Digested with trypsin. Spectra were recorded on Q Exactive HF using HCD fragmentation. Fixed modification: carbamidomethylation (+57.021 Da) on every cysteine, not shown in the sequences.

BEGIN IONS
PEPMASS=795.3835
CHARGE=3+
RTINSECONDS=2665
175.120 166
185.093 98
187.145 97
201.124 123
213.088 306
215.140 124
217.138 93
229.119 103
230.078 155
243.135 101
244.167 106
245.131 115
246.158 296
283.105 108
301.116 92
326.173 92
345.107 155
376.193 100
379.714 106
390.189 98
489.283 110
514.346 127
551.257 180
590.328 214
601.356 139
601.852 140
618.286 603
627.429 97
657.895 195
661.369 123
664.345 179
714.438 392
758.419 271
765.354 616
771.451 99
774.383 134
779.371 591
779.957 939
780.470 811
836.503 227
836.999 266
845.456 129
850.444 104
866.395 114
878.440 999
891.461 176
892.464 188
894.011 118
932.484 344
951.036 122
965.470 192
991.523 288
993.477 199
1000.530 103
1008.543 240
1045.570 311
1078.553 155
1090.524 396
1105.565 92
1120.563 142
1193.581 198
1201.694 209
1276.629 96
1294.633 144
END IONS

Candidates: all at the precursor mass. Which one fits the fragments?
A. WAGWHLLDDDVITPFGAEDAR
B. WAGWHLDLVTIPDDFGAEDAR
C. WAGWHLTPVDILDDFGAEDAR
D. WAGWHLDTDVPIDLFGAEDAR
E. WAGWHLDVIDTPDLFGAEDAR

Option E.

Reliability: almost certain, 99%
Marked peaks: 175.120 [y1], 246.158 [y2], 618.286 [y6], 765.354 [y7], 878.440 [y8], 993.477 [y9], 1090.524 [y10], 376.193 [b6++], 866.395 [b7], 965.470 [b8], 1078.553 [b9], 1193.581 [b10], 1294.633 [b11], 1276.629 [b11-H2O], 326.173 [int PDL]